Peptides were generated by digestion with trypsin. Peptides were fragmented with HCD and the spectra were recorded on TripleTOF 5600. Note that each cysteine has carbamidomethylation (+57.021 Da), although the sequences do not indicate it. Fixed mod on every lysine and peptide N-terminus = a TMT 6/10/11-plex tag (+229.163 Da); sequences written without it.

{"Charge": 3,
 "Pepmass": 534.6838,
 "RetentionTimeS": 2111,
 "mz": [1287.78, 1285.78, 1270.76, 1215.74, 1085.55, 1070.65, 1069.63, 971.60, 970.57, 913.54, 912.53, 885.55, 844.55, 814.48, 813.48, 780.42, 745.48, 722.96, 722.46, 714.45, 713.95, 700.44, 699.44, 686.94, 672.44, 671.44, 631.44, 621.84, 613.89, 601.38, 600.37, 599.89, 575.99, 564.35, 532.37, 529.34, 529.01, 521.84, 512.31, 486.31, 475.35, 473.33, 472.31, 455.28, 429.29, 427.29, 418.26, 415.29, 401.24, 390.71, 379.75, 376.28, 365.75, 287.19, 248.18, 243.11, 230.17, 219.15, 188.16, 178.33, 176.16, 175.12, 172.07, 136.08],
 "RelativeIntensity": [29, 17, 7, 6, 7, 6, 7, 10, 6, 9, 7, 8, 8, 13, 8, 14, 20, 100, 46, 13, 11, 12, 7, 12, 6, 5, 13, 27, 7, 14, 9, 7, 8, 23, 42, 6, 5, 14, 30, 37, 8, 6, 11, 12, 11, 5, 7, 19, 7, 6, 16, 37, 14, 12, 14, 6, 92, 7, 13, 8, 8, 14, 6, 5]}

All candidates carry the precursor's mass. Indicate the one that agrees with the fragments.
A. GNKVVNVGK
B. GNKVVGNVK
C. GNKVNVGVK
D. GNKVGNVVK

Choice C, GNKVNVGVK. How many b and y ions does each candidate match? 9 for A, 10 for B, 13 for C and 10 for D.

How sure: 99%
Labelled peaks: y(1) 376.28, y(2) 475.35, y(3) 532.37, y(4) 631.44, y(5) 745.48, y(6) 844.55, b(1) 287.19, b(2) 401.24, b(3)++ 379.75, b(4)++ 429.29, b(5)++ 486.31, b(7)++ 564.35, b(8)++ 613.89, precursor-NH3+++ 529.01, whole tag 230.17, precursor-NH3+++ M+1 529.34